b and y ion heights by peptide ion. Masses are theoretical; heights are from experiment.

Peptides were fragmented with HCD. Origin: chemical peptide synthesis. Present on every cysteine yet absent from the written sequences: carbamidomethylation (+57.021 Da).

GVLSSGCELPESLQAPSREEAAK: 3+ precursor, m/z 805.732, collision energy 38
{1512.765, 100} = y14
{756.886, 89} = y14(2+)
{887.458, 80} = y8
{958.495, 61} = y9
{157.097, 51} = b2
{1086.554, 43} = y10
{1286.670, 33} = y12
{147.113, 25} = y1
{270.181, 24} = b3
{813.428, 21} = y15(2+)
{1199.638, 20} = y11
{218.150, 17} = y2
{289.187, 14} = y3
{444.245, 14} = b5
{357.213, 12} = b4
{643.839, 8} = y12(2+)

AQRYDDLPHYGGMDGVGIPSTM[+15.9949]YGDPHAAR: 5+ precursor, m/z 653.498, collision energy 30
{659.796, 100} = y12(2+)
{916.905, 84} = b17(2+)
{551.305, 66} = y5
{838.860, 64} = b15(2+)
{276.156, 60} = y5(2+)
{440.200, 29} = y12(3+)
{886.417, 18} = y8
{810.349, 17} = b14(2+)
{862.405, 17} = b7
{749.321, 17} = b6
{723.353, 15} = y7
{888.394, 15} = b16(2+)
{687.315, 13} = b12(2+)
{317.193, 11} = y3
{227.630, 9} = y4(2+)
{752.836, 9} = b13(2+)
{611.269, 9} = y11(2+)
{567.753, 8} = y10(2+)
{548.762, 8} = b9(2+)
{634.294, 7} = b5
{973.447, 7} = b18(2+)
{1096.517, 7} = b9
{630.294, 6} = b10(2+)
{454.252, 6} = y4
{959.458, 6} = b8
{175.119, 5} = y1
{246.156, 5} = y2
{666.332, 4} = y6
{517.230, 4} = y9(2+)
{658.805, 4} = b11(2+)
{1033.452, 3} = y9
{974.438, 3} = y19(2+)
{1084.480, 3} = y21(2+)
{1134.500, 3} = y10
{1259.580, 3} = b10
{443.712, 2} = y8(2+)
{356.204, 2} = b3
{1221.532, 2} = y11
{716.338, 2} = y13(2+)
{480.233, 1} = b8(2+)
{362.180, 1} = y7(2+)
{333.670, 1} = y6(2+)
{431.706, 1} = b7(2+)

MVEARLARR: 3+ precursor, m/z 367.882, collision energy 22
{485.799, 100} = y8(2+)
{436.265, 99} = y7(2+)
{371.743, 18} = y6(2+)
{175.119, 9} = y1
{231.116, 8} = b2
{464.263, 6} = b8(2+)
{360.159, 1} = b3
{336.225, 1} = y5(2+)
{294.152, 1} = b5(2+)

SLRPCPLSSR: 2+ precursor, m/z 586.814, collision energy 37
{816.403, 100} = y7
{175.119, 52} = y1
{357.224, 30} = b3
{559.320, 30} = y5
{614.308, 23} = b5
{201.123, 16} = b2
{824.445, 15} = b7
{408.705, 10} = y7(2+)
{911.477, 9} = b8
{543.298, 9} = y9(2+)
{719.350, 8} = y6
{356.184, 7} = b6(2+)
{486.756, 7} = y8(2+)
{349.183, 6} = y3

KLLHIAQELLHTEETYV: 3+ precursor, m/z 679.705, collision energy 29
{878.983, 100} = b15(2+)
{118.086, 65} = y1
{828.459, 62} = b14(2+)
{281.150, 36} = y2
{960.515, 29} = b16(2+)
{763.938, 17} = b13(2+)
{648.893, 17} = b11(2+)
{699.417, 13} = b12(2+)
{492.329, 9} = b4
{355.270, 8} = b3
{605.413, 8} = b5
{1159.720, 7} = b10
{1046.636, 6} = b9
{523.821, 5} = b9(2+)
{242.186, 3} = b2